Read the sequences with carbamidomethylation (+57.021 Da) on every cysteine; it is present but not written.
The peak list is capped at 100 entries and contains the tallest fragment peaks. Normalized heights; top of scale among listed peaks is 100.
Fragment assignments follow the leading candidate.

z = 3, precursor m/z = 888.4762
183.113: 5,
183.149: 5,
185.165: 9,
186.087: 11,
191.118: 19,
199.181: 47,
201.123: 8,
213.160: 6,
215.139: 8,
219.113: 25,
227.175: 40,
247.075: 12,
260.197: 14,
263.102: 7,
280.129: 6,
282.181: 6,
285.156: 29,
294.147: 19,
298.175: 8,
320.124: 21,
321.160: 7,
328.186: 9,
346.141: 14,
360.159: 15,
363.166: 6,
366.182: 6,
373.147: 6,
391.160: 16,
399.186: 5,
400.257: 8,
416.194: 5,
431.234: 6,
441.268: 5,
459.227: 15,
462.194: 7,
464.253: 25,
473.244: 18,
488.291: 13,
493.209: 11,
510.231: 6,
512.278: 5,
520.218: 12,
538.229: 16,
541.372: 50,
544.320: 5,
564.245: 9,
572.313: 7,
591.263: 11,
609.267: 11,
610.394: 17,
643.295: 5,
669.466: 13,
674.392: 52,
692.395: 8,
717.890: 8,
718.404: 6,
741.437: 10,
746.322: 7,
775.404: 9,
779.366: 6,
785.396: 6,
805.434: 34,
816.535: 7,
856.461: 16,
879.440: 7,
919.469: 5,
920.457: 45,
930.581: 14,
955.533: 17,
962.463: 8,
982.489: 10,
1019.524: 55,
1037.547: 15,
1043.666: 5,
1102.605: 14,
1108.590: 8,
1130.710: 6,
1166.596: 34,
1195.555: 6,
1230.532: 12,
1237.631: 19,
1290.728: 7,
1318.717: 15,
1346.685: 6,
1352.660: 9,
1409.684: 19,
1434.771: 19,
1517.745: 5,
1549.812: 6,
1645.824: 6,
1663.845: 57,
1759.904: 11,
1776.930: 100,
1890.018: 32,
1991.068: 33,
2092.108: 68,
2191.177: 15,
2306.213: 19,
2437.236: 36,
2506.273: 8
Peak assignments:
260.197	y2
541.372	y5
669.466	y6
816.535	y7
930.581	y8
1043.666	y9
1130.710	y10
1290.728	y11
1434.771	y13
717.890	y13^2
1549.812	y14
775.404	y14^2
1663.845	y15
1776.930	y16
1890.018	y17
1991.068	y18
2092.108	y19
2191.177	y20
2306.213	y21
2437.236	y22
227.175	b2
473.244	b4
572.313	b5
400.257	y7-NH3^2
1645.824	y15-H2O
1759.904	y16-NH3
1037.547	y19-H2O^2
199.181	a2
544.320	a5
183.113	internal VT-H2O
201.123	internal VT
215.139	internal TI
247.075	internal MD
282.181	internal PAI
346.141	internal MDV
360.159	internal LMD
459.227	internal LMDV
Likeliest peptide: LLMDVTTILNDGSCSLNFKPAIIK (near certain, 99%)
Modifications: only the fixed ones; Molecular formula: C118H199N29O36S2; Backbone bonds with an ion: 18 of 23; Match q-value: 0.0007; Source protein: Complement component C3 (NvC3-1, B9X080); Position in protein: 280-303; Organism: Nematostella vectensis; Precursor neutral mass: 2662.407 Da

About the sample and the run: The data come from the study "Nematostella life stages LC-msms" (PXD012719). Species sampled: Nematostella vectensis. The proteins underwent trypsin digestion. Source instrument: Q Exactive. Peaks come from MaxQuant's processed lists, in which most multiply charged fragments are given as 1+.